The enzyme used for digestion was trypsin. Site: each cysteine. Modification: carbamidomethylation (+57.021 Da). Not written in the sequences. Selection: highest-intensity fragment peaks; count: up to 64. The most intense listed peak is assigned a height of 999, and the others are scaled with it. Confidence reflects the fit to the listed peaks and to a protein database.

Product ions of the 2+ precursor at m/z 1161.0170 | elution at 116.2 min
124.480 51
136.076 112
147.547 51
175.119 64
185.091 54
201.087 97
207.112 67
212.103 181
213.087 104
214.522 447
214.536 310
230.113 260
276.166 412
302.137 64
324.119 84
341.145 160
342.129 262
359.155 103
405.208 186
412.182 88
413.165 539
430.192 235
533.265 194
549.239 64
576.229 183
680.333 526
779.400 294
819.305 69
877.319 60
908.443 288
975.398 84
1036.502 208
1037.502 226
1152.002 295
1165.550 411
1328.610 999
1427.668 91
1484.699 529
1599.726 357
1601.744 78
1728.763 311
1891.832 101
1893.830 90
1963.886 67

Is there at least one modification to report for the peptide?
No modifications to list.

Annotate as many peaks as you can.
y1	175.119
y2	276.166
y3	405.208
y4	533.265
y5	680.333
y6	779.400
y7	908.443
y8	1036.502
y9	1165.550
y10	1328.610
b9-H2O	975.398
precursor-H2O++	1152.002
int. EA	201.087
int. QET-H2O	341.145
int. QET	359.155
imm. Y	136.076
y8 isotope	1037.502

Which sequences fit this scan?
QSEAYEDGIYEQEVFQETR
Reliability: 99%

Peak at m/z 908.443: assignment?
At m/z 908.443 the ion is y7, which denotes the last 7 residues (EVFQETR), charge 1+.